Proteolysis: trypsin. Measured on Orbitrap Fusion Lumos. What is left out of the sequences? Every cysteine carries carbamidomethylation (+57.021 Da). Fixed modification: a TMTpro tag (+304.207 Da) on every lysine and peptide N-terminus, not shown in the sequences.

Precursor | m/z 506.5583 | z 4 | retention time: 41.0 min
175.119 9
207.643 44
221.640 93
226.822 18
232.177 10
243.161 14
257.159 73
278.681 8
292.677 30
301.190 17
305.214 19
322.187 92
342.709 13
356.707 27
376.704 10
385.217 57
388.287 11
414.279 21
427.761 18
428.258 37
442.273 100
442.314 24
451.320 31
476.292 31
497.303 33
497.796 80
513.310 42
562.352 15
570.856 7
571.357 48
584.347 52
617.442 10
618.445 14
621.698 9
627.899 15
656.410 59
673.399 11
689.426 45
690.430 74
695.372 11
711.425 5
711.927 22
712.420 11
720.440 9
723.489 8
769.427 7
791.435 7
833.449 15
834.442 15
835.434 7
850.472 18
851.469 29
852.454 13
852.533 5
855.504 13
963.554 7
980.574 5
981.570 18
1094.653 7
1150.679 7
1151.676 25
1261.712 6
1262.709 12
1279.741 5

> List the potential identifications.
HAAQGLEEKK (prob. 99%)

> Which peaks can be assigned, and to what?
b1 (442.273), b1++ (221.640), b2++ (257.159), y6++ (656.410), b5++ (385.217), b3 (584.347), y4++ (571.357), b2 (513.310), y1 (451.320), b3++ (292.677), b4++ (356.707), y2++ (442.314), y7-NH3++ (711.927), a1 (414.279), tag ion (305.214), y5++ (627.899), y4-H2O++ (562.352), b5-NH3++ (376.704), y7++ (720.440), b5 (769.427)

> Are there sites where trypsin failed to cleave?
1 left uncut: after K9.

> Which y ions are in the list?
y1, y2, y4, y5, y6 and y7.

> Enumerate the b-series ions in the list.
b1, b2, b3, b4 and b5.